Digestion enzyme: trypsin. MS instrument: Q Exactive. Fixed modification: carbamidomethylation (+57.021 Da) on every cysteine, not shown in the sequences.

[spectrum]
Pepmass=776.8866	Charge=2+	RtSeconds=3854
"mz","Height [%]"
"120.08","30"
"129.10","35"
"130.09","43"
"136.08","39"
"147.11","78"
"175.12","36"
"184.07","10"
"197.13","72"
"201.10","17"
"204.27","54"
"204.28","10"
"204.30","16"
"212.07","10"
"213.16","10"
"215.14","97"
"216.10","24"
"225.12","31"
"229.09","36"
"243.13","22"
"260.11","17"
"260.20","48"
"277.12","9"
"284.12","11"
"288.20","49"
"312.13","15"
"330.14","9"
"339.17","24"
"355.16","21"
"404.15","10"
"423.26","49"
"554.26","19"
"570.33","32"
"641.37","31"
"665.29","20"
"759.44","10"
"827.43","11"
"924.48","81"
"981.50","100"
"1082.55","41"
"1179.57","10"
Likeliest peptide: ELNNTGPGEAFYIK
How sure: secure
Modified residues: none | Molecular formula: C70H105N17O23 | Calculated monoisotopic mass: 1551.7569 Da | Mass error: +1.1 ppm | Explained intensity: 76% | Bonds covered: 10 of 13 | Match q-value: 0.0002 | Observed mass: 1551.759 Da | Order taken from the database: E1-L2, G8-E9
Peak identities:
120.08 immonium F
129.10 y(1)-H2O
130.09 y(1)-NH3
136.08 immonium Y
147.11 y(1)
201.10 internal-NN-CO
215.14 a(2)
216.10 internal-NT
225.12 b(2)-H2O
229.09 internal-NN
243.13 b(2)
260.20 y(2)
284.12 internal-PGE
312.13 internal-NNT-H2O
330.14 internal-NNT
339.17 b(3)-H2O
355.16 internal-PGEA
423.26 y(3)
554.26 b(5)-H2O
570.33 y(4)
641.37 y(5)
665.29 internal-PGEAFY
827.43 y(7)
924.48 y(8)
981.50 y(9)
1082.55 y(10)
1179.57 y(11)-NH3